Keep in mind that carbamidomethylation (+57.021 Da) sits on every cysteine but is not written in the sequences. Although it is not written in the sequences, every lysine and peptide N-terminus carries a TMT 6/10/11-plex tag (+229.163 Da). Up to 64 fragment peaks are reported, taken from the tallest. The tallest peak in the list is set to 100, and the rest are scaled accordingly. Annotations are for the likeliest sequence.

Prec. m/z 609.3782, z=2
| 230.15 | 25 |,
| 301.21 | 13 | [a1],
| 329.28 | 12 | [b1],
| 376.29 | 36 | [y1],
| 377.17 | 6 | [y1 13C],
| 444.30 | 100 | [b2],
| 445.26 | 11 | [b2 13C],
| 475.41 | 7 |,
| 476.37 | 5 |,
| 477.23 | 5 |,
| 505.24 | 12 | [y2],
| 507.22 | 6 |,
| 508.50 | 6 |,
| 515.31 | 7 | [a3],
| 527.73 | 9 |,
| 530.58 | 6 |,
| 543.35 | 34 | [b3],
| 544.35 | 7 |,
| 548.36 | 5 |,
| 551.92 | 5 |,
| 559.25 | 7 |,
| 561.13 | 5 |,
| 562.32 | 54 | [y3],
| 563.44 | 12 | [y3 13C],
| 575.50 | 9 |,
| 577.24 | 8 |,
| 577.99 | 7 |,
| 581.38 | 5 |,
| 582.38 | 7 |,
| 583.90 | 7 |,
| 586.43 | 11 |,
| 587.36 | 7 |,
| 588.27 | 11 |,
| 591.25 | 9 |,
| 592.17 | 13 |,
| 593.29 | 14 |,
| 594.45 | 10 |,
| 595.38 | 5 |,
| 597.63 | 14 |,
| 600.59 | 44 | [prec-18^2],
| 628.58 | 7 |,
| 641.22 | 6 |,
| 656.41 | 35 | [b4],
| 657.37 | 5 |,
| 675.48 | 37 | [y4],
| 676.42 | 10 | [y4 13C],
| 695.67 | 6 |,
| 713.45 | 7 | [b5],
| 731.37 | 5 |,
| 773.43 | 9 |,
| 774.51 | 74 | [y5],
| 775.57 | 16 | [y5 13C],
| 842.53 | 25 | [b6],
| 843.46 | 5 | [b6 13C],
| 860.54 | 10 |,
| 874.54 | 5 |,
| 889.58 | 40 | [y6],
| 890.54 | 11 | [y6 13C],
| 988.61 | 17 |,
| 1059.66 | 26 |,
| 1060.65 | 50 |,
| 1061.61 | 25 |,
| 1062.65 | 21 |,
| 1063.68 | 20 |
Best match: VDVIGEK
Confidence in the match: almost certain
Mods: only the fixed ones
Precursor error: -1.2 ppm
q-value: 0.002
From protein: cAMP-dependent protein kinase type II-alpha regulatory subunit (Prkar2a, P12367)
Taxon: Mus musculus
Neutral mass: 1216.742 Da

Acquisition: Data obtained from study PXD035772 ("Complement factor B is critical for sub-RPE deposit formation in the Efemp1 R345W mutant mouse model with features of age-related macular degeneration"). The sample analysed here came from Mus musculus. The protease here was trypsin. Instrument and fragmentation method: Orbitrap Fusion Lumos, CID. Low-resolution MS/MS; allow 0.5 m/z on fragment masses.